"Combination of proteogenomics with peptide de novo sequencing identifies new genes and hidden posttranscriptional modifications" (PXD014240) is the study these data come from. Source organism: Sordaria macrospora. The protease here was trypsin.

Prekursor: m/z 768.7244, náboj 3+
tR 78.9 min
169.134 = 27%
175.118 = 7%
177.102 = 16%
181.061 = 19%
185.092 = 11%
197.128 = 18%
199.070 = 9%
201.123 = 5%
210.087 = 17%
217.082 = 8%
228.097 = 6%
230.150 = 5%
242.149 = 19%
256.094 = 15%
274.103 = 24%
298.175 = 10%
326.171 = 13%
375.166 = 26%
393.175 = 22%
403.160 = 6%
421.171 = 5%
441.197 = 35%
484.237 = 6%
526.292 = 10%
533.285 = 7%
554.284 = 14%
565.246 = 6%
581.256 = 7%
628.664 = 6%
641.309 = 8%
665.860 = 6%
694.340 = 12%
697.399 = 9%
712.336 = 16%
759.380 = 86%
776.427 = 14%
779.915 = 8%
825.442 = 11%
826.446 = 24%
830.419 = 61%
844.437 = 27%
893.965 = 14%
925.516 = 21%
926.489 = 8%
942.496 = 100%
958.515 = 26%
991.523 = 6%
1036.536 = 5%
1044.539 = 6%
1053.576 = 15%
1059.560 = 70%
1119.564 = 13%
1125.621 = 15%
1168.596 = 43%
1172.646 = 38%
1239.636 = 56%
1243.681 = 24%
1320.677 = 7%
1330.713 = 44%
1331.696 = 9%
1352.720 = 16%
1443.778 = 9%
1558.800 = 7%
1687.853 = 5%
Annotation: 175.118: y1 | 533.285: y5 | 759.380: y7 | 830.419: y8 | 958.515: y9 | 1059.560: y10 | 1172.646: y11 | 1243.681: y12 | 1330.713: y13 | 665.860: y13^2 | 779.915: y15^2 | 1687.853: y16 | 844.437: y16^2 | 893.965: y17^2 | 942.496: y18^2 | 1044.539: y20^2 | 217.082: b2 | 274.103: b3 | 421.171: b4 | 199.070: b2-18 | 256.094: b3-18 | 403.160: b4-18 | 393.175: a4 | 169.134: internal PV-28 | 197.128: internal PV | 201.123: internal IS | 230.150: internal TK | 326.171: internal PVE | 441.197: internal PVED | 554.284: internal PVEDI | 641.309: internal PVEDIS
Top hit: ESGFPVEDISAITKAPEMLGGR (confidence 0.99)
Molecular formula: C100H162N26O34S | Mass error: +2.0 ppm | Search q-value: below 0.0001 | Protein match: MGS-like domain-containing protein (SMACR_05730, A0A8S8ZBR0) | Protein's organism: Sordaria macrospora | Neutral mass: 2303.151 Da | Order not shown by the fragments: E1-S2, D8-I9, P16-E17, M18-G21
Another precursor seems to contribute: SPIADQVEYFLVR, 2+, precursor 768.91. Ions: 185.092: b2 | 298.175: b3 | 484.237: b5 | 697.399: y5 | 826.446: y6 | 925.516: y7 | 1053.576: y8 | 1168.596: y9 | 1239.636: y10 | 1352.720: y11